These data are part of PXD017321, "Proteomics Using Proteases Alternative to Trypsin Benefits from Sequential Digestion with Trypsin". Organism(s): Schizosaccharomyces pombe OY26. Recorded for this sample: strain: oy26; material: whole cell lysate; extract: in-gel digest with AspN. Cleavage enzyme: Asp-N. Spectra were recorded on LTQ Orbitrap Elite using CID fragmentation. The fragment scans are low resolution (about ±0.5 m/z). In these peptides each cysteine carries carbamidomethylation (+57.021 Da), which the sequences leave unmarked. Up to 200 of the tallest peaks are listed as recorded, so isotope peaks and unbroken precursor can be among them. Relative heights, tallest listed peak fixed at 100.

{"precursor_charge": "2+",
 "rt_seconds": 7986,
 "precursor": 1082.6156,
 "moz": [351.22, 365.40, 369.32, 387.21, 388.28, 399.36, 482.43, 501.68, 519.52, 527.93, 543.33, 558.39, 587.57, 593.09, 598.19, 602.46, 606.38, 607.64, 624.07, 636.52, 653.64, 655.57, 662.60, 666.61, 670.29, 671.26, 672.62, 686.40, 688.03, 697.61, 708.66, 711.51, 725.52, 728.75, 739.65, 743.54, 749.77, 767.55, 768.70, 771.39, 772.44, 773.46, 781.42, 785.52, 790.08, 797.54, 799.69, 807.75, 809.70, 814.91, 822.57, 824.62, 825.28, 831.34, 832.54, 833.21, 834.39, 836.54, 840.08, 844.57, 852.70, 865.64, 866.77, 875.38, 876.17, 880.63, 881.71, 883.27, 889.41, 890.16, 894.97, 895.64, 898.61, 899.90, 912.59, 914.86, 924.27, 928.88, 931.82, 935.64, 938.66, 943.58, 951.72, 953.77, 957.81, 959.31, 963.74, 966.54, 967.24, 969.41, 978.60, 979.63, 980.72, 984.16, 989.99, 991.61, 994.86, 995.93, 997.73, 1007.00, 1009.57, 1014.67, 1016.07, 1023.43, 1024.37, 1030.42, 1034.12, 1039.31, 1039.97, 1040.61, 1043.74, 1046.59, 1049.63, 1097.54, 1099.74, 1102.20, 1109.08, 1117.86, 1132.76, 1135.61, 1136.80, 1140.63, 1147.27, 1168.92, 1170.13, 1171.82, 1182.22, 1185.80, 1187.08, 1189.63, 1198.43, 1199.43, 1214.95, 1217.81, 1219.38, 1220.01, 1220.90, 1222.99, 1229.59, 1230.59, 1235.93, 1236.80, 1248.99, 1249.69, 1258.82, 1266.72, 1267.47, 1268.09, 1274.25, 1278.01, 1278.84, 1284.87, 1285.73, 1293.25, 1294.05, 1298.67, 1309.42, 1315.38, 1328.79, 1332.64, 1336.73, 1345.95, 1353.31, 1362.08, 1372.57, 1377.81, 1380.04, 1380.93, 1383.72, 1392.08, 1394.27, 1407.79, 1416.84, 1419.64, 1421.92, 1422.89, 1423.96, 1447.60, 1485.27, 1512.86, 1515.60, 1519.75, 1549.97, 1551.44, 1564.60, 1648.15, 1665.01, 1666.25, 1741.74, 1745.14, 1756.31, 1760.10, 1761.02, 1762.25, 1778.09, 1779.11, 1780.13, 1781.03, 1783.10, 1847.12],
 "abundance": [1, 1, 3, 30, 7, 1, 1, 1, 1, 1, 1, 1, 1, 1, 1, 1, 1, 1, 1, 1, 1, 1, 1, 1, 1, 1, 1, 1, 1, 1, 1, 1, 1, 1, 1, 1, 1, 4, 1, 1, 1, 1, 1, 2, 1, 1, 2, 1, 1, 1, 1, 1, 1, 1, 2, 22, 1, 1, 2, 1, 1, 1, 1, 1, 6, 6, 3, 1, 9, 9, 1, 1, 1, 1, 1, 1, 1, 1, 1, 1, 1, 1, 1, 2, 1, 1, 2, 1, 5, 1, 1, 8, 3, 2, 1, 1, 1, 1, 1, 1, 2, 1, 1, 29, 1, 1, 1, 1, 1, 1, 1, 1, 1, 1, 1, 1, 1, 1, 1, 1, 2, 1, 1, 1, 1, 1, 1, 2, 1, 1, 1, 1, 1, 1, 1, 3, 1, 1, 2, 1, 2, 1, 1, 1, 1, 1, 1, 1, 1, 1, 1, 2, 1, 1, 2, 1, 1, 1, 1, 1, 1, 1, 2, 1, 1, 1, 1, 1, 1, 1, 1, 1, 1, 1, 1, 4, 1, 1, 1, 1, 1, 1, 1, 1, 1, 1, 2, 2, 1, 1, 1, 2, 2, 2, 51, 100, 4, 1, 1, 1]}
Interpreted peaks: 369.32 is y4-H2O, 387.21 is y4, 388.28 is y4 iso1, 767.55 is b8, 768.70 is b8 iso1, 833.21 is b16++, 880.63 is b9, 881.71 is b9 iso1, 889.41 is b17++, 979.63 is b10, 980.72 is b10 iso1, 1023.43 is b20++, 1185.80 is y11, 1778.09 is b17
Proposed peptide: DLAVLALAIVKQGEQDIPGLT
Confidence: 0.90
Mods: none; Calculated mass: 2163.2151 Da; Intensity explained: 38%; Backbone bonds with an ion: 6 of 20; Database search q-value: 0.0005; Protein: Small ribosomal subunit protein eS6B (rps602, Q9C0Z7); Organism: Schizosaccharomyces pombe